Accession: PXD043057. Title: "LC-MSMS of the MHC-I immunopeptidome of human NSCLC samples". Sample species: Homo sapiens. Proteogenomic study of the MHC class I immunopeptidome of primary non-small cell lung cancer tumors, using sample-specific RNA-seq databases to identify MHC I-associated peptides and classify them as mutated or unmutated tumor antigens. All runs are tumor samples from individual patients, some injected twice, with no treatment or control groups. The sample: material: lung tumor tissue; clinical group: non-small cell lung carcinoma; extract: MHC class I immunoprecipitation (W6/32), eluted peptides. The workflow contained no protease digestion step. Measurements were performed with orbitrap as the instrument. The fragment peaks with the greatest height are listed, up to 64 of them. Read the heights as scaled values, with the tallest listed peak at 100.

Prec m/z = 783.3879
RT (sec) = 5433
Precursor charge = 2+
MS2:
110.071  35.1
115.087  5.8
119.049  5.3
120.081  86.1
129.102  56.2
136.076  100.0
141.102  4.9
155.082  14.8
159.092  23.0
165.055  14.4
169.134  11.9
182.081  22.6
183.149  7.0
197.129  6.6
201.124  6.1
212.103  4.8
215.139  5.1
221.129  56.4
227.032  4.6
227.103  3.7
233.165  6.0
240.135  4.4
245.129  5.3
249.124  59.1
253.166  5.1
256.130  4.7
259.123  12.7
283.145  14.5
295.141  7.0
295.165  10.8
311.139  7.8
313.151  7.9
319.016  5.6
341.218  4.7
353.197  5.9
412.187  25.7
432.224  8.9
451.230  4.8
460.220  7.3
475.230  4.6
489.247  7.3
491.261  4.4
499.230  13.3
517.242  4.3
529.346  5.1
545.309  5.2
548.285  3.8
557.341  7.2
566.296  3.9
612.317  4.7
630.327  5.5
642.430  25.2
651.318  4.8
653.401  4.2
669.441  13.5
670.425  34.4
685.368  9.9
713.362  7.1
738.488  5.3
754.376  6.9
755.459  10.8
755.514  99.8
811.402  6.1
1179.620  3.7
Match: TFYFPVGPGTGFLY
Confidence in the match: fairly confident, 90%
Formula: C80H104N14O19
Monoisotopic mass: 1564.7602 Da
Precursor mass error: +0.7 ppm
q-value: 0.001
Observed mass: 1564.761 Da
Residues whose order the peaks leave open: T1-F2, F4-V6, P8-F12
Marked peaks: imm. F at 120.08, imm. Y at 136.08, y1 at 182.08, internal GPG at 212.10, a2 at 221.13, b2 at 249.12, internal PGT at 256.13, y2 at 295.17, internal GPGT at 313.15, b3 at 412.19, internal PGTGF at 460.22, y7 at 754.38, y8 at 811.40